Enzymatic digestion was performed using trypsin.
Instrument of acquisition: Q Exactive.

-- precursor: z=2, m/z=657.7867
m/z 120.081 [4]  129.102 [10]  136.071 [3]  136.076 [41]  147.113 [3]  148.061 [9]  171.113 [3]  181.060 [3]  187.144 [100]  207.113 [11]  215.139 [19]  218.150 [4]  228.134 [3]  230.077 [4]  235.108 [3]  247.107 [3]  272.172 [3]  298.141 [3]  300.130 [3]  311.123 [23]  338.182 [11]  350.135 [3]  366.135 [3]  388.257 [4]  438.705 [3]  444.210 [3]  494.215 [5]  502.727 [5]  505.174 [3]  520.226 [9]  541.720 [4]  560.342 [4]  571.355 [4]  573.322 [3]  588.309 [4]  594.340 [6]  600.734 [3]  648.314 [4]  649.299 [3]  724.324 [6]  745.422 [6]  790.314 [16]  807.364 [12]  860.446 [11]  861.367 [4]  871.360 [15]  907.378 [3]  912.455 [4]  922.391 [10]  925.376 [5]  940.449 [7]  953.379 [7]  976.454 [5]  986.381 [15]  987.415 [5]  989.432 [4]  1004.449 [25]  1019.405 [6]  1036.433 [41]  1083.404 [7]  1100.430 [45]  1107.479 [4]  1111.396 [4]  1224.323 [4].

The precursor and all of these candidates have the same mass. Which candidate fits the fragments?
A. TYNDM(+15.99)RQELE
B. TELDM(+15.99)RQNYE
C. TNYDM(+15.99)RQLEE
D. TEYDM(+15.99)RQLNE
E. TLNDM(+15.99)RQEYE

Select E (TLNDM(+15.99)RQEYE). b and y ion matches: 2 for A, 4 for B, 2 for C, 1 for D and 10 for E.

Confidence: 99%
Peak annotations: imm. Y = 136.076 | y1 = 148.061 | a2 = 187.144 | b2 = 215.139 | LN internal = 228.134 | ND internal = 230.077 | y2 = 311.123 | b4 = 444.210 | b8-NH3 2+ = 494.215 | b8 2+ = 502.727 | y5 = 724.324 | y6-CH4SO = 807.364 | y6 = 871.360 | y7-CH4SO = 922.391 | b8-CH4SO = 940.449 | a8 = 976.454 | y7 = 986.381 | b8-NH3 = 987.415 | b8 = 1004.449 | y8-CH4SO = 1036.433 | y8-NH3 = 1083.404 | y8 = 1100.430